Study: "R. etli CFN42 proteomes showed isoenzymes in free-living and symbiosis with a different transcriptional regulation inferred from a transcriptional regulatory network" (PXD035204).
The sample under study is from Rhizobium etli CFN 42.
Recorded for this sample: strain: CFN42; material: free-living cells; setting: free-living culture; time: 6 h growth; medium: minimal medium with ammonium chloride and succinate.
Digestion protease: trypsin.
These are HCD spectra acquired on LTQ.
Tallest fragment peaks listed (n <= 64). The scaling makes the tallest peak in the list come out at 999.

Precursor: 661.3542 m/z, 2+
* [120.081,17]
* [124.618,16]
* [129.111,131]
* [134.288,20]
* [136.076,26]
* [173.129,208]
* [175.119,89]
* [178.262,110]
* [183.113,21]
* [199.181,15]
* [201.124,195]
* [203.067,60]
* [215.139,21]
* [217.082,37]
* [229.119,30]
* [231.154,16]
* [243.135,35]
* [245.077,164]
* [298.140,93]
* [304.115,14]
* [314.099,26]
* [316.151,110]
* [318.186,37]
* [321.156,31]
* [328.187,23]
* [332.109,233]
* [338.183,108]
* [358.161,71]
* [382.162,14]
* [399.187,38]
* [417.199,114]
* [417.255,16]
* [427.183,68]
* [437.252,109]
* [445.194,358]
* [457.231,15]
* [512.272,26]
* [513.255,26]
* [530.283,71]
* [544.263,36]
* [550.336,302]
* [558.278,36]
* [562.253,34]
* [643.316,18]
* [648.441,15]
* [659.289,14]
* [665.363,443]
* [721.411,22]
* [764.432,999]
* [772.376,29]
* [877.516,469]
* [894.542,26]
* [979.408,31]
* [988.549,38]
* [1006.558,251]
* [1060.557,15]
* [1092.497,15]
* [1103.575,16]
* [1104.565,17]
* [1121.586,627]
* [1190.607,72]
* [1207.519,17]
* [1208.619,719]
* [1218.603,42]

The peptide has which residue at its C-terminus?
Arginine, R.

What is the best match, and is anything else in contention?
ISDEIVDLVYR, very strong, 99%

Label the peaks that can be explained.
  175.12 y1
  338.18 y2
  437.25 y3
  550.34 y4
  665.36 y5
  764.43 y6
  877.52 y7
  1006.56 y8
  1121.59 y9
  1208.62 y10
  201.12 b2
  316.15 b3
  445.19 b4
  558.28 b5
  772.38 b7
  321.16 y2-NH3
  988.55 y8-H2O
  1103.58 y9-H2O
  1104.57 y9-NH3
  1190.61 y10-H2O
  183.11 b2-H2O
  298.14 b3-H2O
  427.18 b4-H2O
  173.13 a2
  417.20 a4
  530.28 a5
  203.07 int SD
  215.14 int EI-CO
  217.08 int DE-CO
  229.12 int DL
  243.14 int EI
  245.08 int DE
  314.10 int SDE-H2O
  328.19 int IVD
  332.11 int SDE
  358.16 int DEI
  457.23 int DEIV
  136.08 Y immonium

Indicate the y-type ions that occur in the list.
y1, y2, y3, y4, y5, y6, y7, y8, y9 and y10.

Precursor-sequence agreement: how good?
The calculated value is m/z 661.3535, and the resulting error is +1.0 ppm.

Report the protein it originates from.
Methionine adenosyltransferase (metK, Q2KD94), residues 24 to 34.